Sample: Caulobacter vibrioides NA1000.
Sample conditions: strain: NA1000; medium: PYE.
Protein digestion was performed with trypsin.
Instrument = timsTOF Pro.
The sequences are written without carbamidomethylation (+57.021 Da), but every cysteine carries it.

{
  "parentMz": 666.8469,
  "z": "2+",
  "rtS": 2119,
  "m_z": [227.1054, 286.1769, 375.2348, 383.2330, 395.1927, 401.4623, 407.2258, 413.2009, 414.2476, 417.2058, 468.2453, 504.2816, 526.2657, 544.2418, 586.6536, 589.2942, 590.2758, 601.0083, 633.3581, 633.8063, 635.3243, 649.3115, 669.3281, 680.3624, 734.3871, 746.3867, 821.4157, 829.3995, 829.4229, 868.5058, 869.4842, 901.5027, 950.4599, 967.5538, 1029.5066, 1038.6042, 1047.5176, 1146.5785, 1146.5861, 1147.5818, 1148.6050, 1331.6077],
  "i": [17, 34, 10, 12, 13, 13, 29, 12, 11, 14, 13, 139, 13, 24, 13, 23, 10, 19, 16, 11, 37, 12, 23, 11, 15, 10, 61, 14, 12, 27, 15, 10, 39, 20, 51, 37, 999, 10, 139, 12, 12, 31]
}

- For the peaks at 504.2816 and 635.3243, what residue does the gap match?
  Taking the difference yields 131.0427, in agreement with methionine (M), residue mass 131.0405.

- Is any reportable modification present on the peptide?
  Modifications to report: none.

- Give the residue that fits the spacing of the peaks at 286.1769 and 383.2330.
  Spacing 97.0561 -> proline (P), residue mass 97.0528.

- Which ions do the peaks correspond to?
  y3+ = 407.2258, y4+ = 504.2816, y5+ = 635.3243, y6+ = 734.3871, y7+ = 821.4157, y8+ = 950.4599, y9+ = 1047.5176, y10+ = 1146.5861, b3+ = 286.1769, b4+ = 383.2330, b8+ = 829.4229, y9-H2O+ = 1029.5066, b7-H2O+ = 680.3624, int VPES = 413.2009, int PESVM = 544.2418, y10+ 13C = 1147.5818

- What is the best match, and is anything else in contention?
  SVVPESVMPPYK (confident, 99%)

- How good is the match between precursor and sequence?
  The calculated m/z equals 666.8470; accordingly, the error equals -0.2 ppm.

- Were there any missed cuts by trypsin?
  Count: 0.

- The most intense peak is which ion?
  mz=1047.5176; ion=y9+; description=the last 9 residues (PESVMPPYK), charge 1+